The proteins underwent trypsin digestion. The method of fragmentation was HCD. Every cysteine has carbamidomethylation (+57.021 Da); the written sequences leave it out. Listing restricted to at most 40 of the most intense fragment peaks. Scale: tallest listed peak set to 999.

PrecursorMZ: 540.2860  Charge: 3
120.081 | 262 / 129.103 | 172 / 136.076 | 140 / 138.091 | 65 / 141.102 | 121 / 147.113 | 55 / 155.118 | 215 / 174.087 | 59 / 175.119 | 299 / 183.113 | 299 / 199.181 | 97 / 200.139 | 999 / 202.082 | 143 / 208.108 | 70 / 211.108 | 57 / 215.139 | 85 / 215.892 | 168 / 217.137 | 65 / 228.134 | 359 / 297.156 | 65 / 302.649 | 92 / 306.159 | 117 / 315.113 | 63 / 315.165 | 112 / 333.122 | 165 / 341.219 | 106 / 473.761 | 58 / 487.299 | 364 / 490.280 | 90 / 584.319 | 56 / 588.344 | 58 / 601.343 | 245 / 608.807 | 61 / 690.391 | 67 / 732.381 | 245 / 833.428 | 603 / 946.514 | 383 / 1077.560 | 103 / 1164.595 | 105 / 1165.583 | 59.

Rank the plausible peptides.
NLINSMLTMNPSKR
Chance of being right: 99%
Other candidates: none found

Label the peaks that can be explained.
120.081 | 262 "unassigned" / 129.103 | 172 "unassigned" / 136.076 | 140 "unassigned" / 138.091 | 65 "unassigned" / 141.102 | 121 "unassigned" / 147.113 | 55 "unassigned" / 155.118 | 215 "unassigned" / 174.087 | 59 "internal-NS-CO" / 175.119 | 299 "y1" / 183.113 | 299 "unassigned" / 199.181 | 97 "unassigned" / 200.139 | 999 "a2" / 202.082 | 143 "internal-NS" / 208.108 | 70 "unassigned" / 211.108 | 57 "b2-NH3" / 215.139 | 85 "internal-LT" / 215.892 | 168 "unassigned" / 217.137 | 65 "unassigned" / 228.134 | 359 "b2" / 297.156 | 65 "internal-INS-H2O" / 302.649 | 92 "unassigned" / 306.159 | 117 "unassigned" / 315.113 | 63 "internal-NSM-H2O" / 315.165 | 112 "internal-INS" / 333.122 | 165 "internal-NSM" / 341.219 | 106 "b3" / 473.761 | 58 "y8 2+" / 487.299 | 364 "y4" / 490.280 | 90 "unassigned" / 584.319 | 56 "y5-NH3" / 588.344 | 58 "unassigned" / 601.343 | 245 "y5" / 608.807 | 61 "unassigned" / 690.391 | 67 "unassigned" / 732.381 | 245 "y6" / 833.428 | 603 "y7" / 946.514 | 383 "y8" / 1077.560 | 103 "y9" / 1164.595 | 105 "y10" / 1165.583 | 59 "unassigned".

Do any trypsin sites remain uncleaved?
1, after K13.